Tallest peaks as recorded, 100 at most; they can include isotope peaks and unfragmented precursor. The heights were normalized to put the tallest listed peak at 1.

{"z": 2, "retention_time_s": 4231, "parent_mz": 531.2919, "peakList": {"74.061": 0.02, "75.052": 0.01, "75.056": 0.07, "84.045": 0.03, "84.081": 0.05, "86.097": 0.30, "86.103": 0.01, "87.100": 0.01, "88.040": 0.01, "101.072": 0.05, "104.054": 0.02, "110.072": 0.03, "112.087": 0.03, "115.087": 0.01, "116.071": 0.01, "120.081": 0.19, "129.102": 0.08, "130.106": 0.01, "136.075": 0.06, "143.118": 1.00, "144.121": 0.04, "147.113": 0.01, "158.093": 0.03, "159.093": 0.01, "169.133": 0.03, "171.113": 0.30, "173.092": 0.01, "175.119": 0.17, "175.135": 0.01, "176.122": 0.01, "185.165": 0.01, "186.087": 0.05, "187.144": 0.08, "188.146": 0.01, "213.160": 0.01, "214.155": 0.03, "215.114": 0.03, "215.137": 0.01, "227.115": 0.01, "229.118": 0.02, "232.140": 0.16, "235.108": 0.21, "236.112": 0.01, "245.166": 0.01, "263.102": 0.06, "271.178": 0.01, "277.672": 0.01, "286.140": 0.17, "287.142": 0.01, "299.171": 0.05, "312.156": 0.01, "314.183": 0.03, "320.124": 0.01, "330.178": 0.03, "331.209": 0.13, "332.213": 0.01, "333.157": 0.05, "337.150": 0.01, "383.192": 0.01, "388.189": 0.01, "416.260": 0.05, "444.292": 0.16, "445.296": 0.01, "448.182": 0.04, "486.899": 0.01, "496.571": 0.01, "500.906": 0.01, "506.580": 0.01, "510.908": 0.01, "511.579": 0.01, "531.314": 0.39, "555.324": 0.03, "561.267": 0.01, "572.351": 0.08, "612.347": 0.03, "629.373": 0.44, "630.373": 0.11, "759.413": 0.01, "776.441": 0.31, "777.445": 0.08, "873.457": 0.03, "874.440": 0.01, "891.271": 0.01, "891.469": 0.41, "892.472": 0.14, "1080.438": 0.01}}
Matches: {"GIDFGQIVGR": "confident"}
Formula: C47H76N14O14
Matched intensity: 81%
Bonds covered: 8 of 9
From protein: Sushi, von Willebrand factor type A, EGF and pentraxin domain-containing protein 1 (DPMN_082738, A0A9D3Y9T2)
Measured neutral mass: 1060.569 Da
Order not fixed by the main ion series: G1-I2
Ion assignments: imm. Q-NH3 (84.045), imm. L/I (86.097), imm. L/I isotope (87.100), imm. D (88.040), imm. Q (101.072), imm. R-NH3 (112.087), imm. F (120.081), a2 (143.118), a2 isotope (144.121), y1-NH3 (158.093), b2 (171.113), y1 (175.119), y1 isotope (176.122), int IV-CO (185.165), int GQ (186.087), int IV (213.160), y2-NH3 (215.114), int ID (229.118), y2 (232.140), int DF-CO (235.108), int DF-CO isotope (236.112), int DF (263.102), b3 (286.140), b3 isotope (287.142), int GQI (299.171), y3-NH3 (314.183), int DFG (320.124), y3 (331.209), y3 isotope (332.213), int FGQ (333.157), y4 (444.292), y4 isotope (445.296), int DFGQ (448.182), y5-NH3 (555.324), y5 (572.351), y6-NH3 (612.347), y6 (629.373), y6 isotope (630.373), y7-NH3 (759.413), y7 (776.441), y7 isotope (777.445), y8-H2O (873.457), y8-NH3 (874.440), y8 (891.469), y8 isotope (892.472)

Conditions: The sample was sourced from Dreissena polymorpha. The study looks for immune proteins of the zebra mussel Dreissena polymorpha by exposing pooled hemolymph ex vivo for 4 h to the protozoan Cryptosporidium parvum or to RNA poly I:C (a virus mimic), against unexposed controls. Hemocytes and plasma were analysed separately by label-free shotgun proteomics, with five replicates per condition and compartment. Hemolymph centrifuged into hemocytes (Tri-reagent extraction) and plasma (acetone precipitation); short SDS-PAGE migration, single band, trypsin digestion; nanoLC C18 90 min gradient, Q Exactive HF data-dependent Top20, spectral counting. The proteins were cleaved with trypsin. The peptides were measured on Q Exactive HF.